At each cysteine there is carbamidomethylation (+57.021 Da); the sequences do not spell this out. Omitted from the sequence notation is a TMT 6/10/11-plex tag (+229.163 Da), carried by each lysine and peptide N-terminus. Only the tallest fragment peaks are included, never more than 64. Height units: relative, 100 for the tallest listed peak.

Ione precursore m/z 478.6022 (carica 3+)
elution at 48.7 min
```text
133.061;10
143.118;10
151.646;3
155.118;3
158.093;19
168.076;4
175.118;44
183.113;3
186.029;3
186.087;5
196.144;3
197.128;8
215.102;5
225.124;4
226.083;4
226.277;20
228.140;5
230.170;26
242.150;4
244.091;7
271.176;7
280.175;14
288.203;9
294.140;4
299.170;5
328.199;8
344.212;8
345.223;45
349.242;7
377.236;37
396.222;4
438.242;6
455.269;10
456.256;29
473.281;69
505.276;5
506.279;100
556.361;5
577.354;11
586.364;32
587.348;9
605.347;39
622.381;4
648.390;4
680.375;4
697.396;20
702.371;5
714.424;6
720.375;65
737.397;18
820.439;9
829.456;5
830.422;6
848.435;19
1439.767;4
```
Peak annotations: 175.118 y(1) +R, 288.203 y(2) +L, 345.223 y(3) +G, 473.281 y(4) +Q, 586.364 y(5) +L, 714.424 y(6) +Q, 829.456 y(7) +D, 377.236 b(1) +F, 506.279 b(2) +E, 605.347 b(3) +V, 720.375 b(4) +D, 848.435 b(5) +Q, 158.093 y(1)-NH3, 271.176 y(2)-NH3, 328.199 y(3)-NH3, 455.269 y(4)-H2O, 456.256 y(4)-NH3, 697.396 y(6)-NH3, 702.371 b(4)-H2O, 830.422 b(5)-H2O, 349.242 a(1), 577.354 a(3), 820.439 a(5), 186.087 int(QG), 215.102 int(VD), 242.150 int(QL), 244.091 int(DQ), 299.170 int(LQG), 230.170 whole tag
Plausible peptides:
* FEVDQLQGLR (secure)
Mods: only the fixed ones | Calculated monoisotopic mass: 1432.7877 Da | Backbone bonds with an ion: 9 of 9 | Protein: Protein ITPRID2 (ITPRID2, P28290) | Order not fixed by the main ion series: none

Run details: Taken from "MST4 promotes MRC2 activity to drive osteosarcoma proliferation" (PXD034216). The sample derives from Homo sapiens. Sample details: strain: SaOS-2; material: osteosarcoma cells; tmt mix: MST4 overexpression and empty vector control, three replicates each. For digestion, trypsin was used. Peptides were fragmented with HCD and the spectra were recorded on Orbitrap Fusion.